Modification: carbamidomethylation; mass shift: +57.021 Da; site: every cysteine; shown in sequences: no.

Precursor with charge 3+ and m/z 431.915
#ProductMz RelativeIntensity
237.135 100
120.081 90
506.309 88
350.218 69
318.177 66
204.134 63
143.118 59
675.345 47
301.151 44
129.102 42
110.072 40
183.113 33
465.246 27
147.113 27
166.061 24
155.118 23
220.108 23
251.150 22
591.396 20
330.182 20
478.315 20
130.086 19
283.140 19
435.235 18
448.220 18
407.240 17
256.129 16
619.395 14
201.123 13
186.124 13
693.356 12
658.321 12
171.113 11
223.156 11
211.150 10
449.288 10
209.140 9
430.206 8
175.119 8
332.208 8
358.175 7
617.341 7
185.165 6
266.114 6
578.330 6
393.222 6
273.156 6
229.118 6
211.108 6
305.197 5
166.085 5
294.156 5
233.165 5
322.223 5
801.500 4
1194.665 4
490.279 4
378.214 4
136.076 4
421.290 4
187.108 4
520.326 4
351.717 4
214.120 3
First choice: VHLVGID(-h2o)IFNGK [90%]
Mods: dehydration on D7
Molecular formula: C61H96N16O15
Calculated mass: 1292.7241 Da
Matched intensity: 79%
Backbone bonds with an ion: 11 of 11
Source protein: Eukaryotic translation initiation factor 5A (eIF-5A, P62925)
Neutral mass: 1292.723 Da
Residues whose order the peaks leave open: none
Fragment ions:
mz,ion
237.135,b2
120.081,immonium F
506.309,b5
350.218,b3
318.177,y3
204.134,y2
143.118,internal GI-CO
675.345,y6
301.151,y3-NH3
129.102,y1-H2O
110.072,immonium H
183.113,internal ID(-h2o)-CO
465.246,y4
147.113,y1
251.150,internal HL
591.396,a6
478.315,a5
130.086,y1-NH3
448.220,y4-NH3
407.240,internal HLVG
619.395,b6
186.124,y2-H2O
658.321,y6-NH3
171.113,internal GI
223.156,internal HL-CO
449.288,b4
209.140,a2
332.208,b3-H2O
358.175,internal D(-h2o)IF
578.330,y5
211.108,internal ID(-h2o)
322.223,a3
1194.665,y11
421.290,a4
187.108,y2-NH3

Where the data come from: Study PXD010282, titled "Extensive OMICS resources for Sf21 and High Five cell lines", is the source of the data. Species listed for the study: Spodoptera frugiperda and Trichoplusia ni. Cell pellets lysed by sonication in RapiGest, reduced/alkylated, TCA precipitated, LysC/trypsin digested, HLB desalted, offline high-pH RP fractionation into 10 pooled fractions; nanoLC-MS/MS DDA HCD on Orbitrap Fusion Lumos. The sample: strain: Sf21; material: cells; extract: tryptic peptides, high pH reversed-phase prefractionated; method: MaxQuant Andromeda peak list, HCD FTMS. The proteins had been digested by trypsin. Fragments with a clear isotope pattern were recalculated as singly charged ions.